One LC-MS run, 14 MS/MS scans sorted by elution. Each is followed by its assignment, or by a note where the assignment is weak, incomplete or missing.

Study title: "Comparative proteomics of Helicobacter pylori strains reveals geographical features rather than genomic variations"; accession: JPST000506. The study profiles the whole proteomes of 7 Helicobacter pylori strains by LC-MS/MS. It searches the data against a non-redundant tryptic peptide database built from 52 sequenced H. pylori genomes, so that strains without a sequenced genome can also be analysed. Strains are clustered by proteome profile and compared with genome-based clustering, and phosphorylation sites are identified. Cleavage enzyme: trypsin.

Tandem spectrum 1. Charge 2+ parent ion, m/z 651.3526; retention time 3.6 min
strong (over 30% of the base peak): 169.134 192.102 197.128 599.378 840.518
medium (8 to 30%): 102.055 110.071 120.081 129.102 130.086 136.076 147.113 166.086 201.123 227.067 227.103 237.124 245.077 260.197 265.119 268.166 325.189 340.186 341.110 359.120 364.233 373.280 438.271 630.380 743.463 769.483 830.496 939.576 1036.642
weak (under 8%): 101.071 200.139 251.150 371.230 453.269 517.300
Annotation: 101.071 imm Q, 102.055 a1, 129.102 y1-18, 130.086 y1-17, 147.113 y1, 227.067 b2-18, 245.077 b2, 260.197 y2, 341.110 b3-18, 359.120 b3, 371.230 y3-18, 517.300 y4, 630.380 y5, 743.463 y6, 830.496 y7
Rank 1: EDNLSLLQELK [confident]

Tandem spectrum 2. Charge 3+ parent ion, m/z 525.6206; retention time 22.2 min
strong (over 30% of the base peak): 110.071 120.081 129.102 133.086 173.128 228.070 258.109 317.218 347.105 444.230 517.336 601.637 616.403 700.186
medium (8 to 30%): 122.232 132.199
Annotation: 129.102 y1-18, 173.128 a2, 317.218 y3, 347.105 int. EC(cam)G, 517.336 y5, 616.403 y6
Rank 1: SLEC(cam)GEIGIVSLGLK [possible]

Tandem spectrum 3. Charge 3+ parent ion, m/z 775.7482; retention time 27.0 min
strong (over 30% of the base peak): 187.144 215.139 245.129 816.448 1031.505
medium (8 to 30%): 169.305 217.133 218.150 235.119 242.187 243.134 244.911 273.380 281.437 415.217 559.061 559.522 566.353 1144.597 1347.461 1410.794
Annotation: 218.150 y2, 242.187 b2, 1031.505 y9, 1144.597 y10
Rank 1: KLPFVSPHQFILDASYTYAK [possible]

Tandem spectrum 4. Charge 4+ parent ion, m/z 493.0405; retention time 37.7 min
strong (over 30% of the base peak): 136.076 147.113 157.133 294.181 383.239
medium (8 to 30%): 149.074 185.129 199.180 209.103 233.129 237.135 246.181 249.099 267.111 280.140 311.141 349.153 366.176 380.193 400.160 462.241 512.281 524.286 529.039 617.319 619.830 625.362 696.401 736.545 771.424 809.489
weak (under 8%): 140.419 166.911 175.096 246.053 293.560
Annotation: 136.076 imm Y, 147.113 y1, 157.133 a2, 185.129 b2, 209.103 int. AH, 237.135 int. HV, 246.181 y2, 249.099 int. EH-18, 267.111 int. EH, 280.140 int. AAH, 366.176 int. EHV, 380.193 int. LEH, 383.239 y3, 512.281 y4, 524.286 b9^2, 625.362 y5, 696.401 y6, 809.489 y7
Rank 1: LAAHLIQHYLLALEHVK [likely] / LAAHLIQHYLLAIEHVK [unlikely]
Leucine and isoleucine cannot be told apart here.

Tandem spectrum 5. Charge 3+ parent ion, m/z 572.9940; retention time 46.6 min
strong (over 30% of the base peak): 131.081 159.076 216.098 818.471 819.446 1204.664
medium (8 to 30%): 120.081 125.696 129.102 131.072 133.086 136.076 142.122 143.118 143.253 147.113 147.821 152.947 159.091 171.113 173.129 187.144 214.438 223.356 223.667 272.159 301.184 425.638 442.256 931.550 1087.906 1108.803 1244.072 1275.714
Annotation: 129.102 y1-18, 131.081 a2, 143.118 int. GL-28, 147.113 y1, 159.076 b2, 159.091 imm W, 171.113 int. GL, 216.098 b3, 272.159 int. LAS, 818.471 y7, 931.550 y8, 1204.664 y10, 1275.714 y11
Rank 1: SAGLLASWLSLNTQKK [probable]

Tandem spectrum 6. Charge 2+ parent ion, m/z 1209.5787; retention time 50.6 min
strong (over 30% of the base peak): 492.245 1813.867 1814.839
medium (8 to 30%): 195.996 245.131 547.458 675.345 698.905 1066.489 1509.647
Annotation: 492.245 b5, 675.345 y6, 1066.489 y10, 1813.867 y16
Rank 1: SAGIYIPTIC(cam)YLSGC(cam)SPTVAC(cam)K [possible]

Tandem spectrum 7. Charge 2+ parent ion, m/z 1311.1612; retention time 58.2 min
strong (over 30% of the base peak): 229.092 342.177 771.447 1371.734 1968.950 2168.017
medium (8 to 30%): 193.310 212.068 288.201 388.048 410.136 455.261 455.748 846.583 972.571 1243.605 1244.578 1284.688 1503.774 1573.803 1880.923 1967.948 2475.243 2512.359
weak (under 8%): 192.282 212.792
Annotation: 212.068 b2-17, 229.092 b2, 288.201 y2, 342.177 b3, 455.261 b4, 771.447 y6, 1284.688 y11, 1371.734 y12, 1573.803 y14, 1880.923 y17, 1967.948 y18, 1968.950 y18 isotope
Rank 1: NNILAQSGSYAMSQANTVQQNILR [probable]

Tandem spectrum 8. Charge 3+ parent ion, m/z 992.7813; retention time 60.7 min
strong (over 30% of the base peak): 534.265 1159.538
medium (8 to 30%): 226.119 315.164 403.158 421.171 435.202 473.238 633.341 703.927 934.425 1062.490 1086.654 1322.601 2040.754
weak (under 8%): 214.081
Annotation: 226.119 int. PQ, 403.158 b3-18, 421.171 b3, 435.202 y3, 473.238 int. PIFD, 633.341 y5, 934.425 y8, 1062.490 y9, 1159.538 y10, 1322.601 y11
Rank 1: EYQIAPIFDC(cam)GSC(cam)LYPQADDVVC(cam)QK [probable]

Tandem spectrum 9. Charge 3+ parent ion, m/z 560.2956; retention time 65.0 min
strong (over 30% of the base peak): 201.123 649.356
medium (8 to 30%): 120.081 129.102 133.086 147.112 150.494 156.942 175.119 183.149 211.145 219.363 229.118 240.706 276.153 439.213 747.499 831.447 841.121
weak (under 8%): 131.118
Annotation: 129.102 y1-18, 147.112 y1, 183.149 int. PL-28, 201.123 a2, 211.145 int. PL, 229.118 b2, 276.153 y2, 439.213 y3, 649.356 y5
Rank 1: DILQASSALMPLYEK [probable]

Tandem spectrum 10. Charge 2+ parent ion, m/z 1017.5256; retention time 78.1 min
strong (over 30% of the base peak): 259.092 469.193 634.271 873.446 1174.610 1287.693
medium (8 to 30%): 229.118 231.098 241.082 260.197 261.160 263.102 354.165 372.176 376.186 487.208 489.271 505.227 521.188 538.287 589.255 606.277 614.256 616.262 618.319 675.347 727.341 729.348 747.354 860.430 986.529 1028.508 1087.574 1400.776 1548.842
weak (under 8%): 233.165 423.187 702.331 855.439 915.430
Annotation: 229.118 int. LD, 231.098 a2, 233.165 int. FI-28, 241.082 b2-18, 259.092 b2, 260.197 y2, 261.160 int. FI, 263.102 int. DF, 354.165 b3-18, 372.176 b3, 376.186 int. LDF, 469.193 b4-18, 487.208 b4, 489.271 int. LDFI, 505.227 int. ELDF, 538.287 y4, 606.277 a5, 614.256 int. PTHYD, 616.262 b5-18, 634.271 b5, 675.347 y5, 727.341 int. PTHYDL, 729.348 b6-18, 747.354 b6, 855.439 y7-18, 873.446 y7, 986.529 y8, 1087.574 y9, 1174.610 y10, 1287.693 y11, 1400.776 y12
Rank 1: EELDFIISTIPTHYDLK [confident]

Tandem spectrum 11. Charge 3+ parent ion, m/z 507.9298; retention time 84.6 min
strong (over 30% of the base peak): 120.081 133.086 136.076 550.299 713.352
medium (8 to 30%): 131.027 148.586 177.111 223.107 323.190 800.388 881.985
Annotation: 120.081 imm F, 136.076 imm Y, 550.299 y4, 713.352 y5, 800.388 y6
Rank 1: VYAFQISYLRDF [probable]

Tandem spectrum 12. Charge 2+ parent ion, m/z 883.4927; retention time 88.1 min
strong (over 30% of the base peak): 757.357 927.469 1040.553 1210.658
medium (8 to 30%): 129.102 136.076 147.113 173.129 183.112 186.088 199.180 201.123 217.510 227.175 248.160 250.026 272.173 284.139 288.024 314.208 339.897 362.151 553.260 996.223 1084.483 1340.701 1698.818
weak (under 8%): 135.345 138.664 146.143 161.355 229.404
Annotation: 173.129 a2, 183.112 b2-18, 186.088 int. AN, 199.180 int. LL-28, 201.123 b2, 227.175 int. LL, 272.173 y2, 314.208 b3, 757.357 y7, 927.469 y9, 1040.553 y10, 1210.658 y12
Rank 1: TVLLEGILGIANGENPR [probable]

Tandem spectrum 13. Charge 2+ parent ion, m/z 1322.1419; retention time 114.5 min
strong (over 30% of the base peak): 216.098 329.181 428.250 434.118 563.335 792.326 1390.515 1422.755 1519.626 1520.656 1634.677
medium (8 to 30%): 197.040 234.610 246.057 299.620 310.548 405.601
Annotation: 216.098 b2, 329.181 b3, 428.250 b4, 1519.626 y12
Rank 1: TNLVVLQELNPYSYFC(cam)QSENPK [possible]

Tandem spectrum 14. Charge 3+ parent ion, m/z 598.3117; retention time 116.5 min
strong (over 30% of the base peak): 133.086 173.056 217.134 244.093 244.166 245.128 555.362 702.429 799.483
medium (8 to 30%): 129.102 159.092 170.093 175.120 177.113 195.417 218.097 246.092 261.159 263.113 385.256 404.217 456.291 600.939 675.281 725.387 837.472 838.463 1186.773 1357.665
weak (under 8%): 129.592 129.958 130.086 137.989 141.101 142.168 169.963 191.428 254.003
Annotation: 175.120 y1, 218.097 a2, 246.092 b2, 385.256 y3, 456.291 y4, 555.362 y5, 702.429 y6, 799.483 y7
Rank 1: NMGGVFSVAMPFVAPLR [probable]